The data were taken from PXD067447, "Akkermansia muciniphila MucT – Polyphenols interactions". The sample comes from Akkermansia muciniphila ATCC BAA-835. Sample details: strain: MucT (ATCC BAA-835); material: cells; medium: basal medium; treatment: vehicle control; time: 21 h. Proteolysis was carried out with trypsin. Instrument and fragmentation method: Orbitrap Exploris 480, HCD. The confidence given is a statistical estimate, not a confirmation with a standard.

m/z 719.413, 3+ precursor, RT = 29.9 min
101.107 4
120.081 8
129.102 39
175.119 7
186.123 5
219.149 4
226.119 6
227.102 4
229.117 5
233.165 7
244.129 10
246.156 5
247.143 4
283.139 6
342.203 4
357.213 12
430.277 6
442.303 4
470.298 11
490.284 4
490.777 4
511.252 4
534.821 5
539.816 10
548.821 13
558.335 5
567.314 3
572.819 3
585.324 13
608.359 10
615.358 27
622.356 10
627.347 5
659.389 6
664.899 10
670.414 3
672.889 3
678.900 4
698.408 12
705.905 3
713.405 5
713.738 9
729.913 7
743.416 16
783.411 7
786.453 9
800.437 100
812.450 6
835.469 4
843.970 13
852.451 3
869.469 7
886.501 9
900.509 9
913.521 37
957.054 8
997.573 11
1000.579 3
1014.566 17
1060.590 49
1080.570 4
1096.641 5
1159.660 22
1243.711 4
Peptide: KDLLDINGKVFIGQGQAIAR
Confidence in the match: 99%
Modifications: none; Calculated mass: 2155.2113 Da; Cleavages seen: 18 of 19; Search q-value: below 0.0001; Organism: Akkermansia muciniphila; Stretches of unproven order: A17-I18
Peak identities: 101.107 = a1, 120.081 = Imm-F, 175.119 = y1, 186.123 = int. GK, 219.149 = int. VF-CO, 226.119 = b2-H2O, 227.102 = b2-NH3, 229.117 = int. DL, 244.129 = b2, 246.156 = y2, 247.143 = int. VF, 342.203 = int. DLL, 357.213 = b3, 430.277 = y4, 442.303 = a4, 470.298 = b4, 490.284 = b9-H2O++, 490.777 = b9-NH3++, 539.816 = b10-H2O++, 548.821 = b10++, 558.335 = y5, 567.314 = b5-H2O, 585.324 = b5, 615.358 = y6, 622.356 = b11++, 670.414 = a6, 672.889 = y13++, 678.900 = b12++, 698.408 = b6, 713.405 = p-H2O+++, 713.738 = p-NH3+++, 729.913 = y14++, 743.416 = y7, 783.411 = y8-NH3, 786.453 = y15++, 800.437 = y8, 812.450 = b7, 843.970 = y16++, 852.451 = b8-NH3, 869.469 = b8, 900.509 = y17++, 913.521 = y9, 957.054 = y18++, 997.573 = b9, 1014.566 = y19++, 1060.590 = y10, 1096.641 = b10, 1159.660 = y11, 1243.711 = b11